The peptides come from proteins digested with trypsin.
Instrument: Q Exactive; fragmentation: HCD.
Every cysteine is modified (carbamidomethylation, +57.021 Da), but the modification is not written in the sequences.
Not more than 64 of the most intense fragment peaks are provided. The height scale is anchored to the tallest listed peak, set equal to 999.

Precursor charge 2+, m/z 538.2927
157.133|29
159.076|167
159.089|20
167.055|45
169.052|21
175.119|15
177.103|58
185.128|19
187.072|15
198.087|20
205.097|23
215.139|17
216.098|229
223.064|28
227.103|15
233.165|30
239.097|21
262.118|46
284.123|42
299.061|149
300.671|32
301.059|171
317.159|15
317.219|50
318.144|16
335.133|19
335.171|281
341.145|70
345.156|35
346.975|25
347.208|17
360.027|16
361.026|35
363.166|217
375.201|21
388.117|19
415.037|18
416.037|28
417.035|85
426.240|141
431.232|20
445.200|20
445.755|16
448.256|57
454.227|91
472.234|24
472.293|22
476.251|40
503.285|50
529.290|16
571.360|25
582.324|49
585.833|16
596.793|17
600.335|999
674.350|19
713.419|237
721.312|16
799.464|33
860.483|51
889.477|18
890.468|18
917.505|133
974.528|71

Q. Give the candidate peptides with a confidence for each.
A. TGGFIPGEGIK
Conf.: high

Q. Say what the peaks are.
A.
600.34,y6
335.17,a4
713.42,y7
216.10,b3
363.17,b4
159.08,b2
917.51,y9
454.23,internal PGEGI
974.53,y10
341.15,internal PGEG
177.10,internal GF-CO
448.26,a5
860.48,y8
317.22,y3
503.29,y5
582.32,y6-H2O
262.12,internal GGF
284.12,internal PGE
476.25,b5
345.16,b4-H2O
300.67,y6^2
205.10,internal GF
375.20,internal GGFI
198.09,b3-H2O
529.29,p-H2O^2
187.07,internal GE